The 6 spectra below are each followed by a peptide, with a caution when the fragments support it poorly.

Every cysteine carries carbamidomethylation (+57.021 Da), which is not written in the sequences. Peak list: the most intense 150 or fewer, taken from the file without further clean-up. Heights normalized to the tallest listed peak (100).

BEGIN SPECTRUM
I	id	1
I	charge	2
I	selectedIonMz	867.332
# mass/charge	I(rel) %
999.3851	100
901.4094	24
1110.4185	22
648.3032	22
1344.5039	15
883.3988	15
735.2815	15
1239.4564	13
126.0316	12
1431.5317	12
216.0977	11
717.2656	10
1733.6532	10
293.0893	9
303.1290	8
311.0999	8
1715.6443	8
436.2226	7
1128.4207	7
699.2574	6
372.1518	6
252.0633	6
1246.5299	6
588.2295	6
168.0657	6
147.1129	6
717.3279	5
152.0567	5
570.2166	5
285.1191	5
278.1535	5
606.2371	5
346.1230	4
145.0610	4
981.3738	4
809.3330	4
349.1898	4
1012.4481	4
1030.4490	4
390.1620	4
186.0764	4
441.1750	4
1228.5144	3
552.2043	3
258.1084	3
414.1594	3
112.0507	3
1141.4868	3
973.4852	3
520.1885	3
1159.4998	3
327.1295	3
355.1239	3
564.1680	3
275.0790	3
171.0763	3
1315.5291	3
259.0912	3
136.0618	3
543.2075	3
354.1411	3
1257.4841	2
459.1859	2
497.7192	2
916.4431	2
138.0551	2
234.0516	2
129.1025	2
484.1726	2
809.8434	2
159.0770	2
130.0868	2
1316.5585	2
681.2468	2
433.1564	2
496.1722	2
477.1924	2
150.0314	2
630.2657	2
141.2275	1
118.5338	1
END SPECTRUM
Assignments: y1 +K 147.1129 | y2 +M 278.1535 | y3 +A 349.1898 | y4 +S 436.2226 | y6 +PD 648.3032 | y9 +PSS(ph) 999.3851 | y10 +E 1128.4207 | y12 +SE 1344.5039 | y13 +S 1431.5317 | b2 +SG 145.0610 | b3 +A 216.0977 | b4 +S 303.1290 | b5 +S 390.1620 | b6 +S 477.1924 | b7 +E 606.2371 | b8 +E 735.2815 | y1-H2O 129.1025 | y1-NH3 130.0868 | y7-H3PO4 717.3279 | y9-H3PO4 901.4094 | y9-H2O 981.3738 | y10-H3PO4 1030.4490 | y10-H2O 1110.4185 | y11-H3PO4 1159.4998 | y11-H2O 1239.4564 | y12-H3PO4 1246.5299 | b4-H2O 285.1191 | b5-H2O 372.1518 | b6-H2O 459.1859 | b7-H2O 588.2295 | b8-H2O 717.2656 | parent 1733.6532 | internal AS 159.0770 | internal EE 259.0912 | internal SEE 346.1230 | internal SSEE 433.1564 | internal PSS(ph)PD 564.1680
Candidates:
1. SGASSSEEPSS(ph)PDSAMK (confidence 98%)
Matched intensity: 68%

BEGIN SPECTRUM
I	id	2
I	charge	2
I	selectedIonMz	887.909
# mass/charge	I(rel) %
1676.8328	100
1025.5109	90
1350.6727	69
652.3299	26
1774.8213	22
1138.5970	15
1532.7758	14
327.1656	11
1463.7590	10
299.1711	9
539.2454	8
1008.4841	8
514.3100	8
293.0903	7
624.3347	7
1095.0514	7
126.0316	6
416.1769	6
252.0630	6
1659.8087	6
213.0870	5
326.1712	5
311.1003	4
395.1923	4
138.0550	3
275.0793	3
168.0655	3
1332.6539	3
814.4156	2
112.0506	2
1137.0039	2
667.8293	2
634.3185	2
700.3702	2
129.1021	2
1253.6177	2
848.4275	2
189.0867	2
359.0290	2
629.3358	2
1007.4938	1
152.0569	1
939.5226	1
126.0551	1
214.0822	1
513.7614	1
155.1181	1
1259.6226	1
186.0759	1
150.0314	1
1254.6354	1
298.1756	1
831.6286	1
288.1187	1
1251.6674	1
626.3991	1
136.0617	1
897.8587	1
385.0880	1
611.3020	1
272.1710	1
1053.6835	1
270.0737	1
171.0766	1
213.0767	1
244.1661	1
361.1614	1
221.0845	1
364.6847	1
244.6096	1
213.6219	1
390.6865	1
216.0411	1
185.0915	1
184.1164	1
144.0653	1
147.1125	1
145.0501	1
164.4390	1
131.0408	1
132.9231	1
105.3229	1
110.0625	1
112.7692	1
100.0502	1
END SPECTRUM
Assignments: y1 +K 147.1125 | y2 +P 244.1661 | y4 +NR 514.3100 | y5 +D 629.3358 | y6 +A 700.3702 | y7 +N 814.4156 | y9 +PN 1025.5109 | y10 +I 1138.5970 | y11 +D 1253.6177 | y12 +P 1350.6727 | y13 +L 1463.7590 | y1-H2O 129.1021 | y9-H2O 1007.4938 | y9-NH3 1008.4841 | y12-H2O 1332.6539 | y14-H2O 1532.7758 | b3-H3PO4 214.0822 | b4-H3PO4 327.1656 | b6-H3PO4 539.2454 | b7-H3PO4 652.3299 | parent 1774.8213 | internal PD-CO 185.0915 | internal PD 213.0870 | internal SLP 298.1756 | internal LPD 326.1712
Candidates:
1. S(ph)GSLPDIPNNADNRPK (confidence 60%)
2. SGS(ph)LPDIPNNADNRPK (confidence 35%)

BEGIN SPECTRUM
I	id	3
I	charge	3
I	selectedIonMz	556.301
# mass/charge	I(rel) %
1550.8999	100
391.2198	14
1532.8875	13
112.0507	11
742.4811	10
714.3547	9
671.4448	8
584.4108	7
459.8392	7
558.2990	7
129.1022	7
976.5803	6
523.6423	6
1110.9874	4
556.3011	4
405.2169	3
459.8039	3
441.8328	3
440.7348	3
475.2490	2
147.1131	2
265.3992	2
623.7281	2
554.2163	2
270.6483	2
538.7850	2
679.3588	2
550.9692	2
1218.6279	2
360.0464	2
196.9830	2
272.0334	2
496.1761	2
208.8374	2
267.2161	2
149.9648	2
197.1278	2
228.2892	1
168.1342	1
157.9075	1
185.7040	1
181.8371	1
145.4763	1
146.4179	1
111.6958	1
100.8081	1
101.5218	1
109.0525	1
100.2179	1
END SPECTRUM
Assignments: y1 +K 147.1131 | y5 584.4108 | y6 +S 671.4448 | y7 +A 742.4811 | b5 558.2990 | y1-H2O 129.1022 | b5-H2O++ 270.6483 | b7-H3PO4 714.3547 | parent-H3PO4+++ 523.6423 | parent+++ 556.3011
Candidates:
1. RVSSQSS(ph)LASPVLKK (confidence 45%)
2. RVSSQS(ph)SLASPVLKK (confidence 40%)

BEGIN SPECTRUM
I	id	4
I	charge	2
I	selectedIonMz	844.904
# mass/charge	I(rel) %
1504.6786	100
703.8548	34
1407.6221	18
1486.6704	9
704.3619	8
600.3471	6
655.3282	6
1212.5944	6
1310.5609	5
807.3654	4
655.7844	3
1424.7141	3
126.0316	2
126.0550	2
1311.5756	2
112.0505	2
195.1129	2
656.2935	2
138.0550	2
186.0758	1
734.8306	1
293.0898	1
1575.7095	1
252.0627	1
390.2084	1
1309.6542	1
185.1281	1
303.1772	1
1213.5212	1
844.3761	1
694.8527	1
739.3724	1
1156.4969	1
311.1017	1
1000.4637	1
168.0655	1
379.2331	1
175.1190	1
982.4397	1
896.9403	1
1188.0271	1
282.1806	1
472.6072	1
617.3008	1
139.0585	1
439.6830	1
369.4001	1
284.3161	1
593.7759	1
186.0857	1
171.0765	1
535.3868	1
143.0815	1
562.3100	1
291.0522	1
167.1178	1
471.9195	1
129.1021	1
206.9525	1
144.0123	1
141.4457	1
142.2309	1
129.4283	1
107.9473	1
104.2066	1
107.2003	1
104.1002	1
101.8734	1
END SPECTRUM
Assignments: y1 +R 175.1190 | y2 +Q 303.1772 | y3 +S 390.2084 | y5 +PL 600.3471 | y9 982.4397 | y11 +SS 1156.4969 | y12 +G 1213.5212 | y13 +P 1310.5609 | y13++ 655.7844 | y14 +P 1407.6221 | y15 +P 1504.6786 | y16 +A 1575.7095 | b2 +LA 185.1281 | b3 +P 282.1806 | b4 +P 379.2331 | y13-H3PO4 1212.5944 | y14-H3PO4 1309.6542 | y14-H3PO4++ 655.3282 | y15-H2O 1486.6704 | y15-H3PO4++ 703.8548 | y16-H3PO4++ 739.3724 | b2-H2O 167.1178 | internal PP 195.1129 | y15-H3PO4++ isotope 704.3619 | y13 isotope 1311.5756
Candidates:
1. LAPPPGSSGSAS(ph)PLSQR (confidence 50%)
2. LAPPPGSSGS(ph)ASPLSQR (confidence 15%)
3. LAPPPGSS(ph)GSASPLSQR (confidence 10%)
4. LAPPPGS(ph)SGSASPLSQR (confidence 10%)

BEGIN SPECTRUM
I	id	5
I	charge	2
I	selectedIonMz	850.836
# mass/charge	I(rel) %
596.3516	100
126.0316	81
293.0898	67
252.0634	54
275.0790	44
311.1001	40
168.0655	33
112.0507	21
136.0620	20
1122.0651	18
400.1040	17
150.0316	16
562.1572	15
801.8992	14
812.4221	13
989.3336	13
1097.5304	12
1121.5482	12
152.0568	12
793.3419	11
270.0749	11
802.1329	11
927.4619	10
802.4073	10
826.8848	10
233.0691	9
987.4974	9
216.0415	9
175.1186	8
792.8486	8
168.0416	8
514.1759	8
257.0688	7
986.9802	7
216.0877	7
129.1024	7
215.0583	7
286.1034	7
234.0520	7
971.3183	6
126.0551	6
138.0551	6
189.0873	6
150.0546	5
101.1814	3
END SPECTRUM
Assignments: y1 +R 175.1186 | y5 596.3516 | y7 +SE 812.4221 | y8 +D 927.4619 | b2 +TS 189.0873 | y10-H3PO4 1097.5304 | b3-H2O 286.1034
Candidates:
1. TSDSDTS(ph)DSEPPLNR (confidence 45%)
2. TSDSDT(ph)SDSEPPLNR (confidence 35%)
3. TSDS(ph)DTSDSEPPLNR (confidence 10%)

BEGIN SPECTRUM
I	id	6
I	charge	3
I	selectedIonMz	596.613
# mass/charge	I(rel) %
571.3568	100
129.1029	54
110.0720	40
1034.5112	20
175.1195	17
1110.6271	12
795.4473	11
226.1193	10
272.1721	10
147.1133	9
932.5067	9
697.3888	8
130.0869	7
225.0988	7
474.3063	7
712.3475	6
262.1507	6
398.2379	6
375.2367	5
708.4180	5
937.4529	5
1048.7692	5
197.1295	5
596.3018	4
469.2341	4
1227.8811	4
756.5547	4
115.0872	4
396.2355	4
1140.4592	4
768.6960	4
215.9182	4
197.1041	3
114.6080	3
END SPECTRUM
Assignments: y1 +R 175.1195 | y2 +S 262.1507 | y3 +L 375.2367 | y4 +V 474.3063 | y5 +P 571.3568 | y6 +H 708.4180 | y7 +S 795.4473 | y8 +H 932.5067 | b2-H2O 226.1193 | internal HS-CO 197.1041 | internal PV 197.1295 | internal HS 225.0988 | imm H 110.0720
Candidates:
1. KDSQMS(ph)VHSHPVLSR (confidence 55%)
2. KDS(ph)QMSVHSHPVLSR (confidence 40%)

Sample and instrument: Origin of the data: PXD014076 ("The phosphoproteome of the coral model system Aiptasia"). The sample was prepared from Exaiptasia diaphana. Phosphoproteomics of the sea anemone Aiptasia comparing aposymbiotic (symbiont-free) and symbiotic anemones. Urea lysis, FASP trypsin/Lys-C digestion, high pH reversed-phase fractionation, TiO2 phosphopeptide enrichment, nanoLC on C18 with Q Exactive HF (DDA) or Orbitrap Fusion Lumos (DIA). Peptides were produced with trypsin as the protease. Processing: isotope clusters collapsed and converted to charge 1; other peaks left as measured.